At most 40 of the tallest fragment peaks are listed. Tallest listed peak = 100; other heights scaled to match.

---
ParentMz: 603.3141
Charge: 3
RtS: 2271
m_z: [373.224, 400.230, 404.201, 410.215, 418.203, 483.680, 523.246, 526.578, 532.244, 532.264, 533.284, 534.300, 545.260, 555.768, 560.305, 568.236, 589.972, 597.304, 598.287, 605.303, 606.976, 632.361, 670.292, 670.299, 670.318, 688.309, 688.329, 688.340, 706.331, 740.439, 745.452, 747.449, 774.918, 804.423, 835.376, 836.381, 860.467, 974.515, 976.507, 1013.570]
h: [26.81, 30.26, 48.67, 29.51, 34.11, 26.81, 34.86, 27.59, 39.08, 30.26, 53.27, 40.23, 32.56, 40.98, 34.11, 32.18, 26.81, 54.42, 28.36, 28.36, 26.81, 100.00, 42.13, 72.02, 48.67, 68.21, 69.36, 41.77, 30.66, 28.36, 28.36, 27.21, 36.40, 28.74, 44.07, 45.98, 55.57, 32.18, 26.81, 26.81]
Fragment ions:
- y5, 632.361
- b6-H2O, 670.299
- b6, 688.309
- y7, 860.467
- precursor-H2O+++, 597.304
- y4, 533.284
- b7 iso1, 836.381
- b7, 835.376
- b9++, 532.244
- b9-H2O++, 523.246
- y6, 745.452
- y6++, 373.224
Matches:
- EMGRDVFLDLVEKEK, 90%
Theoretical neutral mass: 1806.9186 Da | Explained intensity: 39% | Backbone bonds with an ion: 6 of 14 | Neutral mass: 1806.920 Da | Stretches of unproven order: E1-V6, E12-K15

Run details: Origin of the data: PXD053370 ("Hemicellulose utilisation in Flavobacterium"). The origin of the sample is Flavobacterium sp. F52. Conditions of this sample: strain: DSM2064 (UW101); material: whole cells; medium: minimal A medium with glucose. The peptides come from proteins digested with trypsin. The spectra were recorded on Orbitrap Fusion.